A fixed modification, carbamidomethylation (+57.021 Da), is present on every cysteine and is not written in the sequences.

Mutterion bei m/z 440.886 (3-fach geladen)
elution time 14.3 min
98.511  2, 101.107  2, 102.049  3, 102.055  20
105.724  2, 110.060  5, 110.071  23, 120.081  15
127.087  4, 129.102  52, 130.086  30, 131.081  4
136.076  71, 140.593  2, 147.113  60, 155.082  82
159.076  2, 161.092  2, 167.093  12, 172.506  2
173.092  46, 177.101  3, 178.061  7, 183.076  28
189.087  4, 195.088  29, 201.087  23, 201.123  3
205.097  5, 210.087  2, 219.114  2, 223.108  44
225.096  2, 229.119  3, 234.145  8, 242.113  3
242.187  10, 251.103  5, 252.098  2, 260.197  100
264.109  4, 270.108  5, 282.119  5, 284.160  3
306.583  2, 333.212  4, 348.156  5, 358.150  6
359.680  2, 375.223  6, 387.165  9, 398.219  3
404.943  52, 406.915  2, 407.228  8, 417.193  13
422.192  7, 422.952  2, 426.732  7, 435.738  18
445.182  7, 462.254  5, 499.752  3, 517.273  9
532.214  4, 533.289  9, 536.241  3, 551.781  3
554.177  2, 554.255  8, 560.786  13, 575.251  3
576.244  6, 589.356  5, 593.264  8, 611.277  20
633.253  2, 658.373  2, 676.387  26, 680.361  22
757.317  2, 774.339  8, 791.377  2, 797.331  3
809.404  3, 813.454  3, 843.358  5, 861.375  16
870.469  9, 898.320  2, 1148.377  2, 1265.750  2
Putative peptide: EASYGHSTLDIK
Certainty: confident
Runners-up: none
Calculated mass: 1319.6357 Da | Matched intensity: 64% | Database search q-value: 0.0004 | Residues whose order the peaks leave open: E1-A2, T8-L9
Peak annotations: 101.11 = K immonium, 102.06 = a1, 110.07 = H immonium, 129.10 = y1-H2O, 130.09 = y1-NH3, 131.08 = AS-CO internal, 136.08 = Y immonium, 147.11 = y1, 159.08 = AS internal, 161.09 = ST-CO internal, 167.09 = GH-CO internal, 173.09 = a2, 183.08 = b2-H2O, 189.09 = ST internal, 195.09 = GH internal, 201.09 = b2, 201.12 = LD-CO internal, 223.11 = SY-CO internal, 225.10 = HS internal, 229.12 = LD internal, 242.19 = y2-H2O, 251.10 = SY internal, 260.20 = y2, 264.11 = GHS-H2O internal, 270.11 = b3-H2O, 282.12 = GHS internal, 358.15 = YGH internal, 375.22 = y3, 398.22 = y7-H2O^2+, 407.23 = y7^2+, 426.73 = y8-H2O^2+, 435.74 = y8^2+, 445.18 = SYGH internal, 517.27 = y9^2+, 551.78 = y10-H2O^2+, 560.79 = y10^2+, 589.36 = y5, 658.37 = y6-H2O, 676.39 = y6, 813.45 = y7, 870.47 = y8

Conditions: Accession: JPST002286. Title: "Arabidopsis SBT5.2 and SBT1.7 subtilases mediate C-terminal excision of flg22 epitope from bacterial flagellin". The sample: organism: Arabidopsis thaliana; strain: Columbia; material: native 2D gel piece of submerged culture medium; genotype: wild type; medium: B5 liquid medium with 1% sucrose; extract: in-gel Lys-C/trypsin digest. Proteolysis: trypsin. Fragmentation by HCD; spectra measured on Q Exactive.